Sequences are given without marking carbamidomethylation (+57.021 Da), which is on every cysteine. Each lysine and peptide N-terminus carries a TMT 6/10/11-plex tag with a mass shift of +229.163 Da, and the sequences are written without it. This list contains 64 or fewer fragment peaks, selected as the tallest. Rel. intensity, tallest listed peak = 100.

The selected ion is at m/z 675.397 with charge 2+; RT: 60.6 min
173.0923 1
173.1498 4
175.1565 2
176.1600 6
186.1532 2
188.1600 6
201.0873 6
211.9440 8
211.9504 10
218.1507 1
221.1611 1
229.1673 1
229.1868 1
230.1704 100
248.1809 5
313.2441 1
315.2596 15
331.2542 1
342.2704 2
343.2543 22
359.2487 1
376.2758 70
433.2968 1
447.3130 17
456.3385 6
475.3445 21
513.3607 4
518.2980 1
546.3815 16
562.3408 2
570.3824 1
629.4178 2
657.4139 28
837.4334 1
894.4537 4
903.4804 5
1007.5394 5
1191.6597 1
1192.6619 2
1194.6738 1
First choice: IIGGSMDAK, 0.99
PTMs: only the fixed ones
Chemical formula: C53[13C]8H106N12[15N]2O17S
Calculated monoisotopic mass: 1348.7790 Da
Bonds covered: 8 of 8
From protein: Haptoglobin (Hp, Q61646)
Measured neutral mass: 1348.779 Da
Residues the ladder does not order: none
Annotation:
230.17 intact tag
315.26 a1
343.25 b1
359.25 y1-NH3
376.28 y1
447.31 y2
456.34 b2
513.36 b3
562.34 y3
570.38 b4
629.42 a5
657.41 b5
837.43 y6
894.45 y7
903.48 b7
1007.54 y8

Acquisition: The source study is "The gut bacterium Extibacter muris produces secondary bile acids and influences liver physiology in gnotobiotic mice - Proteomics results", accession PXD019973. Taxonomy: Mus musculus. The sample: material: liver. Proteolysis: trypsin. Recorded on Q Exactive HF.